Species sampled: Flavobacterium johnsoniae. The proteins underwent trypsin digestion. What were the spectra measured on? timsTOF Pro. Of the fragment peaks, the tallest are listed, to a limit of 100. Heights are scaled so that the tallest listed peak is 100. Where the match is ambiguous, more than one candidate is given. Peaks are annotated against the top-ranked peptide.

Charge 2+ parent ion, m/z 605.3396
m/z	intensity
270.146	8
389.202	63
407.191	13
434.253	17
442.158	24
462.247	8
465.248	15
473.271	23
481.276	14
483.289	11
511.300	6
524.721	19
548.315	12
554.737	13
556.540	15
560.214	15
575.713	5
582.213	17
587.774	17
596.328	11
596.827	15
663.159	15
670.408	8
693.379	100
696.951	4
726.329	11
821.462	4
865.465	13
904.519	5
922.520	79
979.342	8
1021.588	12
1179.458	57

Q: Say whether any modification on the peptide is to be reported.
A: None to report.

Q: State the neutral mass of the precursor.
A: Mass (neutral) 1208.665 Da, computed as (m/z − 1.00728) × 2.

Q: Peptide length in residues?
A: 11 residues in total.

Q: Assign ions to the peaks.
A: b3-H2O = 270.146, b4 = 389.202, int. PNHI = 462.247, y9^2 = 511.300, y5 = 596.328, precursor-NH3^2 = 596.827, y6 = 693.379, y7 = 821.462, b8 = 865.465, y8-H2O = 904.519, y8 = 922.520, y9 = 1021.588

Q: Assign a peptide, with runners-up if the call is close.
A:
1. STVTKPNHIGR (confidence 0.99)

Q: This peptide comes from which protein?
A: Transcriptional regulator, XRE family (Fjoh_3720, A5FDI5), residues 2 to 12.

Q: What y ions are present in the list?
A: y5, y6, y7, y8 and y9.

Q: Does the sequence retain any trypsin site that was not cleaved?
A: The peptide contains none.